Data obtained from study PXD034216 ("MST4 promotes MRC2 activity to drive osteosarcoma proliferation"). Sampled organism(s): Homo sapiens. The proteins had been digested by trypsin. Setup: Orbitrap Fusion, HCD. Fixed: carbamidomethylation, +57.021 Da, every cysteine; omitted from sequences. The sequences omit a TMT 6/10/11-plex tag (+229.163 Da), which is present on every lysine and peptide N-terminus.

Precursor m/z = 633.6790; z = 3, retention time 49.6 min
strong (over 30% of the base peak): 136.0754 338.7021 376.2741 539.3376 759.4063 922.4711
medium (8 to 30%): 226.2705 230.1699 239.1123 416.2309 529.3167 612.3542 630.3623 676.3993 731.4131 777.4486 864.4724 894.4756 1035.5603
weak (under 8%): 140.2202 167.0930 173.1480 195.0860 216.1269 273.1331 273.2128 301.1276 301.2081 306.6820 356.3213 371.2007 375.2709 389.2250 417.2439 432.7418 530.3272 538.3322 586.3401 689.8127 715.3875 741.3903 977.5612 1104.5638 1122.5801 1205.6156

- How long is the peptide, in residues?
  Its length is 12 residues.

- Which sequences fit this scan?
  ADLTEYLSTHYK - confident

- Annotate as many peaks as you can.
  m/z 539.3376: y2
m/z 759.4063: b5
m/z 136.0754: imm. Y
m/z 376.2741: y1
m/z 922.4711: b6
m/z 338.7021: y3++
m/z 676.3993: y3
m/z 230.1699: tag ion
m/z 416.2309: b2
m/z 630.3623: b4
m/z 864.4724: y5
m/z 894.4756: a6
m/z 529.3167: b3
m/z 612.3542: b4-H2O
m/z 731.4131: a5
m/z 239.1123: internal TH
m/z 777.4486: y4
m/z 1035.5603: b7
m/z 1104.5638: b8-H2O
m/z 301.1276: internal HY
m/z 1122.5801: b8
m/z 977.5612: y6
m/z 273.1331: internal HY-CO
m/z 741.3903: b5-H2O
m/z 389.2250: y4++
m/z 432.7418: y5++
m/z 301.2081: b1
m/z 1205.6156: b9-H2O
m/z 273.2128: a1

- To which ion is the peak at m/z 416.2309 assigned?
  The peak at m/z 416.2309 is assigned to b2, which represents the first 2 residues (AD), charge 1+.